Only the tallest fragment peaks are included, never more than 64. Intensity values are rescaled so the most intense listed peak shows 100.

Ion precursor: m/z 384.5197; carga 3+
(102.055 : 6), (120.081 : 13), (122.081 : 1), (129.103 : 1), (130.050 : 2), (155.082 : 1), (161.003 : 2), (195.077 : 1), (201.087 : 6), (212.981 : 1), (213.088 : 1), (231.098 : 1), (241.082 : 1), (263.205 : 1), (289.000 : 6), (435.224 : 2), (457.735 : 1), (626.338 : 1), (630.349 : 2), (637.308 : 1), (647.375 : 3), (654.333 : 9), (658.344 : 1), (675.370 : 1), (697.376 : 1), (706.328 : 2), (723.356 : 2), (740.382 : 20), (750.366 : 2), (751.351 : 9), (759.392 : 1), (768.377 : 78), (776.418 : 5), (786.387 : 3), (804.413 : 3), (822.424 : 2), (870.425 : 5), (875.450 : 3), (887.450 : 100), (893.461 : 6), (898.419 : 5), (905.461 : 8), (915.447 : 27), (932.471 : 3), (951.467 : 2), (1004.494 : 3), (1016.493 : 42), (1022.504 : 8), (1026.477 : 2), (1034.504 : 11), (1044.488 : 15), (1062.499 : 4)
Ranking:
1. EETRRNFEA, 99%
Elemental formula: C47H74N16O18 | Bonds covered: 4 of 8 | Order taken from the database: T3-N6, F7-E8
Ion assignments:
(102.055 : 6) a1, (120.081 : 13) immonium F, (122.081 : 1) none, (129.103 : 1) none, (130.050 : 2) none, (155.082 : 1) none, (161.003 : 2) none, (195.077 : 1) none, (201.087 : 6) y2-H2O, (212.981 : 1) none, (213.088 : 1) none, (231.098 : 1) a2, (241.082 : 1) b2-H2O, (263.205 : 1) none, (289.000 : 6) none, (435.224 : 2) none, (457.735 : 1) none, (626.338 : 1) none, (630.349 : 2) none, (637.308 : 1) none, (647.375 : 3) none, (654.333 : 9) b5-H2O, (658.344 : 1) none, (675.370 : 1) none, (697.376 : 1) none, (706.328 : 2) none, (723.356 : 2) none, (740.382 : 20) none, (750.366 : 2) none, (751.351 : 9) none, (759.392 : 1) none, (768.377 : 78) b6-H2O, (776.418 : 5) none, (786.387 : 3) b6, (804.413 : 3) none, (822.424 : 2) none, (870.425 : 5) none, (875.450 : 3) y7-H2O, (887.450 : 100) none, (893.461 : 6) y7, (898.419 : 5) none, (905.461 : 8) none, (915.447 : 27) b7-H2O, (932.471 : 3) none, (951.467 : 2) none, (1004.494 : 3) y8-H2O, (1016.493 : 42) none, (1022.504 : 8) y8, (1026.477 : 2) none, (1034.504 : 11) a8, (1044.488 : 15) b8-H2O, (1062.499 : 4) b8

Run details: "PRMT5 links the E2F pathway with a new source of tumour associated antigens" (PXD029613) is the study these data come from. The biological source of the sample is Homo sapiens. Experimental condition: strain: HCT116; material: colon cancer cells. The peptides under study were measured in the absence of a protease digestion step. The mass spectrometer was Orbitrap Fusion Lumos.